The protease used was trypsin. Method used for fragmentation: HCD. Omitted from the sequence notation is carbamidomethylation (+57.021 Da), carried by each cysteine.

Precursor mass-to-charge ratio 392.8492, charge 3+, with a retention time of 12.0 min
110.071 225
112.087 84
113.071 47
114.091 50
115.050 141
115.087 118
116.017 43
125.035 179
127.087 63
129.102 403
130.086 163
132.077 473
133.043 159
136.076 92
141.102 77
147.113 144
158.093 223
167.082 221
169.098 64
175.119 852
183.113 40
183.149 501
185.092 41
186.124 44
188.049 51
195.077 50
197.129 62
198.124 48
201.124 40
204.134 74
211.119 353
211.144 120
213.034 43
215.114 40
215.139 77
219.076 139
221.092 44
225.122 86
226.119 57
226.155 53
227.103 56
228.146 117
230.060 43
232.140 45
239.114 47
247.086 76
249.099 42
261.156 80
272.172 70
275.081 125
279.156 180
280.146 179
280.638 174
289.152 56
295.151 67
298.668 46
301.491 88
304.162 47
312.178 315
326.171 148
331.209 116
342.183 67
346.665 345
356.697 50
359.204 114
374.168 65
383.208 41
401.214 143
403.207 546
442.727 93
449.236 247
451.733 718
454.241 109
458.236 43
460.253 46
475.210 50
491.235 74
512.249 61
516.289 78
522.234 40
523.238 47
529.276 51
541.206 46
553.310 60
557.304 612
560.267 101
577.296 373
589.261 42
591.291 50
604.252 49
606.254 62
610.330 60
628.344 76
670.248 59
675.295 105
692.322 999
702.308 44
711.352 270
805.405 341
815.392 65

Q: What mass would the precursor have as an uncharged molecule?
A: With 1.00728 as the proton mass, (m/z − 1.00728) × 3 = 1175.526 Da.

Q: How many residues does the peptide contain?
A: The peptide has 9 residues.

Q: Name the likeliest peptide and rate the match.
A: {"NCPIDQHHR": "very strong, 99%"}

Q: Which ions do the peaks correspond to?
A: 110.071 imm H; 112.087 imm R-NH3; 133.043 imm C(cam); 158.093 y1-NH3; 175.119 y1; 183.149 PI-CO internal; 211.144 PI internal; 225.122 y3^2; 247.086 a2; 275.081 b2; 280.638 y4-NH3^2; 289.152 y4^2; 295.151 y2-NH3; 301.491 y7^3; 312.178 y2; 326.171 PID internal; 346.665 y5^2; 403.207 y6^2; 442.727 y7-H2O^2; 449.236 y3; 451.733 y7^2; 523.238 y8-NH3^2; 560.267 y4-NH3; 577.296 y4; 591.291 PIDQH internal; 675.295 y5-NH3; 692.322 y5; 805.405 y6